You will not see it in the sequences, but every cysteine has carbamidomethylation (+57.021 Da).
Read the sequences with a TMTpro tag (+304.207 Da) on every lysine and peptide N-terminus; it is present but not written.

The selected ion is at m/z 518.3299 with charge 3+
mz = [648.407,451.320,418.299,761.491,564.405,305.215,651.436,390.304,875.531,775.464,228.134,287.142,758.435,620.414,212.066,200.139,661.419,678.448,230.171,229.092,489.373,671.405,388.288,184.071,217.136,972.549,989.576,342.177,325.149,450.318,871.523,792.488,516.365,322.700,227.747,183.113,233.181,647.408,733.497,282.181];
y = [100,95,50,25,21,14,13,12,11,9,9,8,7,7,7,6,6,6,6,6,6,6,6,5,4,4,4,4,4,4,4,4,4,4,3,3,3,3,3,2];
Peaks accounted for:
internal-LN-CO: 200.139
internal-LN: 228.134
internal-NN: 229.092
intact tag: 305.215
internal-LNN: 342.177
a1+: 390.304
b1+: 418.299
y1+: 451.320
a2+: 489.373
y2+: 564.405
a3+: 620.414
b3+: 648.407
y3-NH3+: 661.419
y3+: 678.448
a4+: 733.497
b4+: 761.491
y4-NH3+: 775.464
y4+: 792.488
b5+: 875.531
b6-NH3+: 972.549
b6+: 989.576
First choice: LVMLNNLK - 99%
PTMs: only the fixed ones; Chemical formula: C58[13C]14H127N13[15N]4O17S; Theoretical neutral mass: 1551.9668 Da; Error: +0.7 ppm; Bonds covered: 6 of 7; Source protein: Volume-regulated anion channel subunit LRRC8C (LRRC8C, Q8TDW0); Protein positions: 579-586; Protein's organism: Homo sapiens; Order taken from the database: V2-M3

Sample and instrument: Sample from Homo sapiens. Sample conditions: material: cells. Protein digestion was performed with trypsin. Fragmentation used: HCD.